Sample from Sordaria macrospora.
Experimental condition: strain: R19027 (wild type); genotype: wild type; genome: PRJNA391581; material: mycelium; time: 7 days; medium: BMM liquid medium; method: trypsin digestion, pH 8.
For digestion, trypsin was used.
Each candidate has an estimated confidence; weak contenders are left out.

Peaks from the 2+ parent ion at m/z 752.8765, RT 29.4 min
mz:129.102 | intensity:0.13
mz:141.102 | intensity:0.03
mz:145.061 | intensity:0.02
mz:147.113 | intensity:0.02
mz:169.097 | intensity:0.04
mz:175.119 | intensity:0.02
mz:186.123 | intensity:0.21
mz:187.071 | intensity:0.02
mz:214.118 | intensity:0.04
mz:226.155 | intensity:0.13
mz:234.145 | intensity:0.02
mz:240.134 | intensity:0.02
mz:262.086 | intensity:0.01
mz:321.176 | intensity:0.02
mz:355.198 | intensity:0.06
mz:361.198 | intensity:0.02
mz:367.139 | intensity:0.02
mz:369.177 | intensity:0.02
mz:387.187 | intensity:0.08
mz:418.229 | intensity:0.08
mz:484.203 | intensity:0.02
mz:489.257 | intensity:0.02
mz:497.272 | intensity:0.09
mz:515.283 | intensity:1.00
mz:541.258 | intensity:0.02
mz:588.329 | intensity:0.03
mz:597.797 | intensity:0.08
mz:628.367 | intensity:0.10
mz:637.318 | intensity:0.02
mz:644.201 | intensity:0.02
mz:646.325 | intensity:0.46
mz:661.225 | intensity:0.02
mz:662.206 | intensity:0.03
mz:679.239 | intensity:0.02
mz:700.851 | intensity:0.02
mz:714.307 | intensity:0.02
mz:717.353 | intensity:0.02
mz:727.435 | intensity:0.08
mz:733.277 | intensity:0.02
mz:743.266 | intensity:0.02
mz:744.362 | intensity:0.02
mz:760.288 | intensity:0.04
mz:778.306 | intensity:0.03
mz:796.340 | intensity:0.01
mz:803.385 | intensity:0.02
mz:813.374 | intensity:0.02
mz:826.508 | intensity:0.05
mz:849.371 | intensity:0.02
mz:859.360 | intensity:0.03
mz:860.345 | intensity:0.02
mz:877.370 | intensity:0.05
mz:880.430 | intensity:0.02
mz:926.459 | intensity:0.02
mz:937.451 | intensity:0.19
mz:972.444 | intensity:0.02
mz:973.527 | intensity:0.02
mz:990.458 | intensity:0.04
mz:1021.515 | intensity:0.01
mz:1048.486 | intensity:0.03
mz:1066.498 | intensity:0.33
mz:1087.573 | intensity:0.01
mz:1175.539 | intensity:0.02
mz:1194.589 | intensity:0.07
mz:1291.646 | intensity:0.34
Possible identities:
1. NVPKEGEYVQWR	90%
Precursor error: -5.7 ppm | Explained intensity: 47% | Neutral mass: 1503.738 Da
Peaks accounted for: y1 at 175.119 | a2 at 186.123 | internal EG at 187.071 | b2 at 214.118 | internal PK at 226.155 | internal PKE at 355.198 | y2 at 361.198 | b7-NH3 2+ at 369.177 | y3 at 489.257 | internal PKEGE at 541.258 | y4 at 588.329 | y9 2+ at 597.797 | y10-H2O 2+ at 637.318 | y10 2+ at 646.325 | prec-NH3 2+ at 744.362 | y6 at 880.430 | y7 at 937.451 | y8-H2O at 1048.486 | y8 at 1066.498 | y9 at 1194.589 | y10 at 1291.646
Looks chimeric with: SGEGSNM(ox)VVIPPSSK [z=2] - b2 at 145.061 | y1 at 147.113 | y2 at 234.145 | y3 at 321.176 | y4 at 418.229 | y5 at 515.283 | y6 at 628.367 | b7 at 679.239 | y7 at 727.435 | b8 at 778.306 | y8 at 826.508 | b9 at 877.370 | b10 at 990.458